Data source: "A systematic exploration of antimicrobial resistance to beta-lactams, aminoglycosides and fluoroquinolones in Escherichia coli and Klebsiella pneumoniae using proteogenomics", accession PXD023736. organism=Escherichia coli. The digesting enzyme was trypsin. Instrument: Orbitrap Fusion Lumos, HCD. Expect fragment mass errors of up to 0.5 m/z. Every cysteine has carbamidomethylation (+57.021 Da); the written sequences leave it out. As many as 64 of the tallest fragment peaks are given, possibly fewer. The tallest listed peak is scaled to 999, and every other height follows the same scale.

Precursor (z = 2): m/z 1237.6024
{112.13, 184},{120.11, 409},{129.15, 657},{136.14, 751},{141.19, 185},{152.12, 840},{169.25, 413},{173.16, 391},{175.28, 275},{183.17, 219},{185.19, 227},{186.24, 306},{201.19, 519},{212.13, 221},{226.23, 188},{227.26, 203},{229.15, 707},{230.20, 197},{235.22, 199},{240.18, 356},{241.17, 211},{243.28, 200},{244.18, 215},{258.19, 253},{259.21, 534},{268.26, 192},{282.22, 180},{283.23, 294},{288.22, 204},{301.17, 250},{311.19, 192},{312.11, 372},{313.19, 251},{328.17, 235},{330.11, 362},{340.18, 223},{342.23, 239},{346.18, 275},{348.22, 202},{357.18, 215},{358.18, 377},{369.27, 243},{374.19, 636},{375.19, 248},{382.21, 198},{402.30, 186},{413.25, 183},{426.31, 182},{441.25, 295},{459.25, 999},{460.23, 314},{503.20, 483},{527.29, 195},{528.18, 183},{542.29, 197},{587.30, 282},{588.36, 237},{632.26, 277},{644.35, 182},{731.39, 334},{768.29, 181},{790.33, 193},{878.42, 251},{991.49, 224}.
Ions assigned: {"y5": 459.25, "y6": 587.30, "y7": 644.35, "y8": 731.39, "y9": 878.42, "y10": 991.49, "b1": 112.13, "b3": 374.19, "b4": 503.20, "b5": 632.26, "y1-H2O": 129.15, "y5-H2O": 441.25, "b3-NH3": 357.18, "a3": 346.18, "Imm-F": 120.11, "Imm-Y": 136.14, "y5 isotope": 460.23}
Candidates, best first:
  [-17.0265]-QYVEEFDGNIASFIFSGKPGTGK, probability 0.90
Modified residues: cyclisation to pyroglutamate on the N-terminus | Chemical formula: C114H164N26O36 | Cleavages seen: 10 of 22 | Source protein: Replicative helicase loader DnaC (dnaC, P0AEF2) | Taxon: Escherichia coli | Order not shown by the fragments: Y2-V3, F6-F13, P19-K23